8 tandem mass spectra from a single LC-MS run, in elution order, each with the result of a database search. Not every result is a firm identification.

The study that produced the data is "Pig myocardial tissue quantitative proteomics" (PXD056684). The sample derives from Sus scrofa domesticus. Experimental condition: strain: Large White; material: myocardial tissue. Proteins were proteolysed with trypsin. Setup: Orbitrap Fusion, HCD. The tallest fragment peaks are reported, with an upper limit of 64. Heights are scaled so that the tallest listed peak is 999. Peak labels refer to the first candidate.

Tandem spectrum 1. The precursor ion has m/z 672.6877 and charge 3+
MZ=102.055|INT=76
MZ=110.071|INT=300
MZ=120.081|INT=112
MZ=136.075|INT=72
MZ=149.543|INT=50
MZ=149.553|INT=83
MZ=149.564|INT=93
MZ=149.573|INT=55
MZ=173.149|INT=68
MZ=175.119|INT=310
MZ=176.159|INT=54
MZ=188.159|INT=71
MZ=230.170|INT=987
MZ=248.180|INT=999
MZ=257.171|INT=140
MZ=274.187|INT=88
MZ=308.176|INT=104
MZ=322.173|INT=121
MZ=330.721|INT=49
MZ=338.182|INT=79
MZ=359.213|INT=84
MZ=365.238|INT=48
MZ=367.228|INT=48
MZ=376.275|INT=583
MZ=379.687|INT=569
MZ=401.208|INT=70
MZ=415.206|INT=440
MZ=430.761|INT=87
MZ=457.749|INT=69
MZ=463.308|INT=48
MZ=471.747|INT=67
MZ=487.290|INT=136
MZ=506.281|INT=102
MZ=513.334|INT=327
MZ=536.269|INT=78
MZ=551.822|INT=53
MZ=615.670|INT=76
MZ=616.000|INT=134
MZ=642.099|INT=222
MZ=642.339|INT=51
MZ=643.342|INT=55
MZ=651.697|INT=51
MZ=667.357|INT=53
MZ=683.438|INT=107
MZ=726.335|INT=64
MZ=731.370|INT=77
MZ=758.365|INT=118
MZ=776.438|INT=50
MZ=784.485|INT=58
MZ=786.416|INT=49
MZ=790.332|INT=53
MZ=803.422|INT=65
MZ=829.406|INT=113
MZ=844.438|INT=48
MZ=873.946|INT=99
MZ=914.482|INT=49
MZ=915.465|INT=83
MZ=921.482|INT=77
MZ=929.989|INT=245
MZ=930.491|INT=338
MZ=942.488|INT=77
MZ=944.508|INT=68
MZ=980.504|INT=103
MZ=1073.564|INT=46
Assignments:
- y1 +K(+229.16), 376.275
- y2 +H, 513.334
- y2++, 257.171
- y4 +GI, 683.438
- y5 +T, 784.485
- y7 +EC(+57.02), 1073.564
- b1 +(+229.16)-E, 359.213
- b2 +F, 506.281
- b3 +H, 643.342
- b3++, 322.173
- b4 +D, 758.365
- b4++, 379.687
- b5 +A, 829.406
- b5++, 415.206
- b6 +I, 942.488
- b6++, 471.747
- b7++ +E, 536.269
- immonium E, 102.055
- immonium H, 110.071
- immonium F, 120.081
- tag ion, 230.170
Peptide matches: {"(+229.16)-EFHDAIEC(+57.02)TGIHK(+229.16) via the M+1 peak": "confident, 99%"}

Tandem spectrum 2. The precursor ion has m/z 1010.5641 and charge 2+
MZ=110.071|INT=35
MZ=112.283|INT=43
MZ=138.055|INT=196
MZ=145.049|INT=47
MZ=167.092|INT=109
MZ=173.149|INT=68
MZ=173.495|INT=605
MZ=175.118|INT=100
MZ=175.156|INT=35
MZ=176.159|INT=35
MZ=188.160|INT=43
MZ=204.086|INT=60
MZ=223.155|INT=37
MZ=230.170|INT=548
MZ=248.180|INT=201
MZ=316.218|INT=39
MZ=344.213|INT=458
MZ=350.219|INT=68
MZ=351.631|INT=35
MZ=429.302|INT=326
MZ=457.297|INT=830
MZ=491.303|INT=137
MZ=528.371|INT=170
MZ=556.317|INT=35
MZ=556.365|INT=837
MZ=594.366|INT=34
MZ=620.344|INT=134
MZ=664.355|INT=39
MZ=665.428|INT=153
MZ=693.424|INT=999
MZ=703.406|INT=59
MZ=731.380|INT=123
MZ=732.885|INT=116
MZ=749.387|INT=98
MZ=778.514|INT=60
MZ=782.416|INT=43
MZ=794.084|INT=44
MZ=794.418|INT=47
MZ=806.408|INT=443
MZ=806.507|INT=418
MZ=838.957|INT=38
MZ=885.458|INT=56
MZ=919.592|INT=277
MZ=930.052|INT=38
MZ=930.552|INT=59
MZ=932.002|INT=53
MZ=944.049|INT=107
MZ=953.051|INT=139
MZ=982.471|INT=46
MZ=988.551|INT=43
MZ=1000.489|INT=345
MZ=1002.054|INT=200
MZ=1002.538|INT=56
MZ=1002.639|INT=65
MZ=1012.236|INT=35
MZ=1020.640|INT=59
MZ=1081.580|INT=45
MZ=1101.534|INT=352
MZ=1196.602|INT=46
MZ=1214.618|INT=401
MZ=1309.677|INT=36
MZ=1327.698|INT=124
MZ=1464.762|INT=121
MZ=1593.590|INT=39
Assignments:
- y2 +K(+229.16)D, 491.303
- y3 +E, 620.344
- y4 +E, 749.387
- y5 +G, 806.408
- y6 +H(+57.02), 1000.489
- y7 +T, 1101.534
- y8 +I, 1214.618
- y9 +I, 1327.698
- y9++, 664.355
- y10 +H, 1464.762
- y10++, 732.885
- y11++ +V, 782.416
- y12++ +L, 838.957
- b1 +(+229.16)-N, 344.213
- b2 +L, 457.297
- b3 +V, 556.365
- b4 +H, 693.424
- b5 +I, 806.507
- b6 +I, 919.592
- b7 +T, 1020.640
- b12++, 944.049
- y4-H2O, 731.380
- y6-H2O, 982.471
- y8-H2O, 1196.602
- a1, 316.218
- a2, 429.302
- a3, 528.371
- a4, 665.428
- a5, 778.514
- p-NH3++, 1002.054
- LVH internal, 350.219
- immonium H, 110.071
- tag ion, 230.170
Peptide matches: {"(+229.16)-NLVHIITH(+57.02)GEEK(+229.16)D": "leaning, 75%"}

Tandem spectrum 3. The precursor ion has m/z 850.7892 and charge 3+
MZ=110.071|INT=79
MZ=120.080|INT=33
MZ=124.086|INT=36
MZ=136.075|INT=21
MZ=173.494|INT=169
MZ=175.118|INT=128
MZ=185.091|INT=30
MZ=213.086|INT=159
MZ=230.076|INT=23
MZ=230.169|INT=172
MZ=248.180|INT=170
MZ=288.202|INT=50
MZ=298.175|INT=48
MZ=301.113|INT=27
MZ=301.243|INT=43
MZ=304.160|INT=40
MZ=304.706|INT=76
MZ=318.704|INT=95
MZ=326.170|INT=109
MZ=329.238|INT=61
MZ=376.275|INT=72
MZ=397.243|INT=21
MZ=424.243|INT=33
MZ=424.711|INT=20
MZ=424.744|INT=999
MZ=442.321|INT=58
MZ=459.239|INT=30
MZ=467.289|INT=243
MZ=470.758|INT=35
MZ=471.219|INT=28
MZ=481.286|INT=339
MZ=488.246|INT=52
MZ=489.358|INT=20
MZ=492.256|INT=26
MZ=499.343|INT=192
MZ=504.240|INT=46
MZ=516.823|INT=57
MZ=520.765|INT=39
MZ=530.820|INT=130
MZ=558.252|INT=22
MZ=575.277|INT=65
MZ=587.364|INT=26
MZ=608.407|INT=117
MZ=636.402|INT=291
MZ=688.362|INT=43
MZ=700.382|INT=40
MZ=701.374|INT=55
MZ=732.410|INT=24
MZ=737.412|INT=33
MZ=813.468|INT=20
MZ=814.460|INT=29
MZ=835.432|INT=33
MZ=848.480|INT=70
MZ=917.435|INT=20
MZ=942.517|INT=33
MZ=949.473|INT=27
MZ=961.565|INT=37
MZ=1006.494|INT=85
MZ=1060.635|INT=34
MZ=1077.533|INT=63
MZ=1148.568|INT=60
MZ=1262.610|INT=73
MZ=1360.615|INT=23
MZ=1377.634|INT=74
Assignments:
- y1 +R, 175.118
- y2 +E, 304.160
- y4 +PS, 488.246
- y5 +S, 575.277
- y6 +I, 688.362
- y7 +F, 835.432
- y8 +N, 949.473
- y9 +G, 1006.494
- y10 +A, 1077.533
- y11 +A, 1148.568
- y12 +N, 1262.610
- y13 +N(+0.98), 1377.634
- b1 +(+229.16)-V, 329.238
- b2 +I, 442.321
- b3 +G, 499.343
- b4 +H, 636.402
- b4++, 318.704
- b6 +PD, 848.480
- b6++, 424.744
- b7 +I, 961.565
- b7++, 481.286
- b8 +V, 1060.635
- b8++, 530.820
- b9++ +I, 587.364
- b12++ +N(+0.98)NA, 737.412
- y4-NH3, 471.219
- y5-NH3, 558.252
- y13-NH3, 1360.615
- a1, 301.243
- a4, 608.407
- SP internal, 185.091
- PD internal, 213.086
- N(+0.98)N internal, 230.076
- ISP internal, 298.175
- N(+0.98)NA internal, 301.113
- PDI internal, 326.170
- immonium H, 110.071
- immonium F, 120.080
- tag ion, 230.169
Peptide matches: {"(+229.16)-VIGHPDIVIN(+0.98)NAAGNFISPSER": "fairly confident, 95%"}

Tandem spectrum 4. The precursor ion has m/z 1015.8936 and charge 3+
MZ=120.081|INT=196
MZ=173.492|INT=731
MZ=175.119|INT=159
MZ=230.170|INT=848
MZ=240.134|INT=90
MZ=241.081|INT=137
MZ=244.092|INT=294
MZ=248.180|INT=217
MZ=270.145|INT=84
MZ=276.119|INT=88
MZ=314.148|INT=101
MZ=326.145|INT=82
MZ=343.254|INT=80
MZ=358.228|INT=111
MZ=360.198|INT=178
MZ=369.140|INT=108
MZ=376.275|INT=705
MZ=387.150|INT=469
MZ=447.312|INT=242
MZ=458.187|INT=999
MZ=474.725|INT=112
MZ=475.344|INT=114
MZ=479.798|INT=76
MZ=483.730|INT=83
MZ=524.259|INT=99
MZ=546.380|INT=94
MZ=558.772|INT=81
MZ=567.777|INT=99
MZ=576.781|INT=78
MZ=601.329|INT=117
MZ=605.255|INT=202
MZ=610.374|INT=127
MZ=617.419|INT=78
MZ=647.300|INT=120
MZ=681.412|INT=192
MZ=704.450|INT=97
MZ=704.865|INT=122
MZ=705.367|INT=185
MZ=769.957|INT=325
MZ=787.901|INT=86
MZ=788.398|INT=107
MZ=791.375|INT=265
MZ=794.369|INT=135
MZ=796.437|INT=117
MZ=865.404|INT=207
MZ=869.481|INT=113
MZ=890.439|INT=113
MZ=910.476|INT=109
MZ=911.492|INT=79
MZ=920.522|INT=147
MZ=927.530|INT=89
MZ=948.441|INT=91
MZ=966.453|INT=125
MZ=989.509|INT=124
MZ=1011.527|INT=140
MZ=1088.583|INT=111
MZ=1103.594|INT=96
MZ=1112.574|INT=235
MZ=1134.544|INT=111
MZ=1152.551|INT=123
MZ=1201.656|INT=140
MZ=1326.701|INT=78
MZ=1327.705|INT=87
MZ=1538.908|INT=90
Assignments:
- y1 +R, 175.119
- y5, 601.329
- y6++ +K(+229.16), 479.798
- y12, 1538.908
- y12++, 769.957
- b1 +(+229.16)-Q, 358.228
- b3 +EC(+57.02), 647.300
- b4 +F, 794.369
- b5 +A, 865.404
- b6 +T, 966.453
- b8 +VS, 1152.551
- b6-H2O, 948.441
- b8-H2O, 1134.544
- b20-NH3++, 1327.705
- immonium F, 120.081
- tag ion, 230.170
Peptide matches: {"(+229.16)-QEC(+57.02)FATVSILEPAAIVEK(+229.16)PESIR": "fairly confident, 90%"}

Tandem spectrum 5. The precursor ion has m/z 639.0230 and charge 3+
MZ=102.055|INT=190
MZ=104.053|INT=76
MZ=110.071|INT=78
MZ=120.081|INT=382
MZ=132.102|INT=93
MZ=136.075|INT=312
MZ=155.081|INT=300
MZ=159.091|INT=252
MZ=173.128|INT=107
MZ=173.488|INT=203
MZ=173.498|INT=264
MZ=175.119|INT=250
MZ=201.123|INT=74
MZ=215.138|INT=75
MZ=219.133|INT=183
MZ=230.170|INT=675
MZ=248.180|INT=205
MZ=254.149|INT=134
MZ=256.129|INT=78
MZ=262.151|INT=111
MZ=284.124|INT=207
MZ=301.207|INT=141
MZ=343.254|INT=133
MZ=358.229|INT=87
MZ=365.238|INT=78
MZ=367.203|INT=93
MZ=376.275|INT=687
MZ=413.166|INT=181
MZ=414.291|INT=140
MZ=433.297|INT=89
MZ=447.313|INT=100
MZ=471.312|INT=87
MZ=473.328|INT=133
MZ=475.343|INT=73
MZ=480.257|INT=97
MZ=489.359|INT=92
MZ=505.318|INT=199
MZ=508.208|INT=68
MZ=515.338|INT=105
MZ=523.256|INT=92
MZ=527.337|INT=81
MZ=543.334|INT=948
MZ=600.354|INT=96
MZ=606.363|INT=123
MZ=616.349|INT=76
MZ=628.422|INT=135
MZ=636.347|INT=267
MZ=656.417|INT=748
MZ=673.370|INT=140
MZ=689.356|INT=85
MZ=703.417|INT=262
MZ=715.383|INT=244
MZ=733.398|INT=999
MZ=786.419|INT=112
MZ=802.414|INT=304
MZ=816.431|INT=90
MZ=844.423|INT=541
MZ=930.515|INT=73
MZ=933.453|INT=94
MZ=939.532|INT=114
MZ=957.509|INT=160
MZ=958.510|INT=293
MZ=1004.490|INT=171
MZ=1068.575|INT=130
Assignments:
- y1 +R, 175.119
- y4 +FSA, 480.257
- y6 +GV, 636.347
- y7 +P, 733.398
- y7++, 367.203
- b1 +(+229.16)-A, 301.207
- b2 +L, 414.291
- b3 +E, 543.334
- b4 +I, 656.417
- b7 +PGE, 939.532
- b8 +E, 1068.575
- y7-H2O, 715.383
- y9-H2O, 957.509
- a3, 515.338
- a4, 628.422
- PGV internal, 254.149
- PGE internal, 284.124
- PGEE internal, 413.166
- immonium E, 102.055
- immonium F, 120.081
- tag ion, 230.170
- y9-H2O 13C, 958.510
Peptide matches: {"(+229.16)-ALEIPGEELPGVFSAR via the M+1 peak": "confident, 99%"}

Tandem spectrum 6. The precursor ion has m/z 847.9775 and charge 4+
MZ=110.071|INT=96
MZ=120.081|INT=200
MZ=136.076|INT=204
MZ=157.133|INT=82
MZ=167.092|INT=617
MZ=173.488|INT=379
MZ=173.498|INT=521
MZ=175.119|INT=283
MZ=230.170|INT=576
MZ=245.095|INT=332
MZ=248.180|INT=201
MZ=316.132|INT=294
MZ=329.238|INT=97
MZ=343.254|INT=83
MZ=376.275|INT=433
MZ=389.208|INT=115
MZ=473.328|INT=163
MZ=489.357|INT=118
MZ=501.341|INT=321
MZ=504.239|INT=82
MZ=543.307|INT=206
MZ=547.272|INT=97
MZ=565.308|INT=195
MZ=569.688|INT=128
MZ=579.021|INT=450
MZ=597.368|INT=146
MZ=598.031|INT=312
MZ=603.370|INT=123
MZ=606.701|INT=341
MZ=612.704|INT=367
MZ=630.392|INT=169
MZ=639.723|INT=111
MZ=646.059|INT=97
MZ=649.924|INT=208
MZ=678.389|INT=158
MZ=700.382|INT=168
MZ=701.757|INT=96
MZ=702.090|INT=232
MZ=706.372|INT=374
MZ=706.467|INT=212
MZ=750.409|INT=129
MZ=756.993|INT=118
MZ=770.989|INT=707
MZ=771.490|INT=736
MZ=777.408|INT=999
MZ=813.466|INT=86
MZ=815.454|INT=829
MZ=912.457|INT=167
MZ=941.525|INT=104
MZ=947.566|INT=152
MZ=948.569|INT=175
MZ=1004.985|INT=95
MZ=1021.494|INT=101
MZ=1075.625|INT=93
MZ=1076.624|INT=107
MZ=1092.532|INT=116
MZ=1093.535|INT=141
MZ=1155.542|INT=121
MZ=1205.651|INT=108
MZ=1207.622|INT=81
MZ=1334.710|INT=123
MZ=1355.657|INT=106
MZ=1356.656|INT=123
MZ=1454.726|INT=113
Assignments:
- y1 +R, 175.119
- y7, 912.457
- y9 +NE, 1155.542
- y11 +SL, 1355.657
- y12 +V, 1454.726
- y13++ +V, 777.408
- b1 +(+229.16)-V, 329.238
- b5++, 501.341
- b8++ +PTV, 649.924
- b9++ +L, 706.467
- b10++ +E, 770.989
- b11+++ +H(+57.02), 579.021
- b12+++ +T, 612.704
- immonium H, 110.071
- immonium F, 120.081
- immonium Y, 136.076
- tag ion, 230.170
- b10++ 13C, 771.490
- y11 13C, 1356.656
Peptide matches: {"(+229.16)-VTTLK(+229.16)PTVLEH(+57.02)TVVSLNEGEQYLFR": "leaning, 70%"}

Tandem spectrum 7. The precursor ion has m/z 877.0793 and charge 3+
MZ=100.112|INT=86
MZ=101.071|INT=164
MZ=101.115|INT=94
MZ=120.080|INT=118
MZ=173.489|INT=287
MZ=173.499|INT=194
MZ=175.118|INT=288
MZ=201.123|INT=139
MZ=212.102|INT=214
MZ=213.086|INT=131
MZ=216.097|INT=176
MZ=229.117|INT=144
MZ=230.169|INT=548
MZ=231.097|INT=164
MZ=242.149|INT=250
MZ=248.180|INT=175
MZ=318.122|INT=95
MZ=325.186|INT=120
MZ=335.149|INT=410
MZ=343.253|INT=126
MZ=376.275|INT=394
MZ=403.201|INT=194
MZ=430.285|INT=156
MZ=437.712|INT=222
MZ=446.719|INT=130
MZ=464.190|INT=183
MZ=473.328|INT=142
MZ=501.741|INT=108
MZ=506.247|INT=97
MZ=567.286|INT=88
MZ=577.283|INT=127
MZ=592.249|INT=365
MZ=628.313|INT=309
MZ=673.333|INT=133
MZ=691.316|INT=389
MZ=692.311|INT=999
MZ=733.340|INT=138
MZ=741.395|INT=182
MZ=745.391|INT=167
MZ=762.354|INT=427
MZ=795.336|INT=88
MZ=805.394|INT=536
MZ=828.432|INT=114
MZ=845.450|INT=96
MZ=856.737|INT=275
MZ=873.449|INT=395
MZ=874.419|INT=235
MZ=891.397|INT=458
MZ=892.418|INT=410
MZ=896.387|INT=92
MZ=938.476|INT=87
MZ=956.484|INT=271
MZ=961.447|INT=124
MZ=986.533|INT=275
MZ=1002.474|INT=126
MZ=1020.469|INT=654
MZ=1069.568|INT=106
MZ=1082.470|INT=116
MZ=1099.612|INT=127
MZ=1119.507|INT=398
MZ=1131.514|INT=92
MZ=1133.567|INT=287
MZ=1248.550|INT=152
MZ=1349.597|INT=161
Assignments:
- y1 +R, 175.118
- y2 +C(+57.02), 335.149
- y3 +E, 464.190
- y4 +Q, 592.249
- y5 +V, 691.316
- y6 +A, 762.354
- y7 +E, 891.397
- y9 +VE, 1119.507
- y10 +E, 1248.550
- b2 +(+229.16)-M(+15.99)E, 506.247
- y2-NH3, 318.122
- immonium Q, 101.071
- tag ion, 230.169
Peptide matches: {"(+229.16)-M(+15.99)ESDLTQLQSEVEEAVQEC(+57.02)R via the M+3 peak": "confident, 98%"}

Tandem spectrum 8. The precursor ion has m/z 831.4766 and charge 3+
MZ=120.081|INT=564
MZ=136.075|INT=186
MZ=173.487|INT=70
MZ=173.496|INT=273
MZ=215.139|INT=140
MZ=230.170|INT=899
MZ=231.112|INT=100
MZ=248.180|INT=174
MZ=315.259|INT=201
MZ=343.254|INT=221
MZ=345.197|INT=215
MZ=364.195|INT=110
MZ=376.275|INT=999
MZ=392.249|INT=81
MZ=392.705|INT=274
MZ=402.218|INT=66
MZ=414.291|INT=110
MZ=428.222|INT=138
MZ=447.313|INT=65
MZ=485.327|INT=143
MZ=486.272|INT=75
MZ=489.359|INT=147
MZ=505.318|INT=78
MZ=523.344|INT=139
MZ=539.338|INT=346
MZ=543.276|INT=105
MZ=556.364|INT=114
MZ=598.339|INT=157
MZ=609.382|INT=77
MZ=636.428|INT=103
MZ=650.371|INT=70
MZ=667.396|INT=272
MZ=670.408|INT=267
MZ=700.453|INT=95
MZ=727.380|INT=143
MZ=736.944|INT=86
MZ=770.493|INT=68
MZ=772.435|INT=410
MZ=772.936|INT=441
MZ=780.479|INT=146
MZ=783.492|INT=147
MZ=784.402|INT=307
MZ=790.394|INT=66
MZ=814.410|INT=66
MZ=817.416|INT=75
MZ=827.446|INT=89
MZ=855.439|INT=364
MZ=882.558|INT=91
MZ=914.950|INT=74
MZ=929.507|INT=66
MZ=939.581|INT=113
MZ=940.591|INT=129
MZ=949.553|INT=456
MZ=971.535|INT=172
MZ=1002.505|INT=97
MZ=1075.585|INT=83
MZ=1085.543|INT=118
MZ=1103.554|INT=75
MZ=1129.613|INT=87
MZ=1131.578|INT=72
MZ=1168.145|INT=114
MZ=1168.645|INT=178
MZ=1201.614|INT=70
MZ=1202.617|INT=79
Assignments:
- y1 +K(+229.16), 376.275
- y2 +F, 523.344
- y3 +L, 636.428
- y6 +PSE, 949.553
- y19++, 1075.585
- b1 +(+229.16)-I, 343.254
- b2 +A, 414.291
- b3 +A, 485.327
- b4 +A, 556.364
- b5 +N, 670.408
- b6 +L, 783.492
- b7 +V, 882.558
- b8 +G, 939.581
- a1, 315.259
- immonium F, 120.081
- tag ion, 230.170
- b8 13C, 940.591
Peptide matches: {"(+229.16)-IAAANLVGIGLPSDPSELFK(+229.16) with a sodium ion in place of a proton (+21.982 Da) (unlocalised)": "fairly confident, 90%"}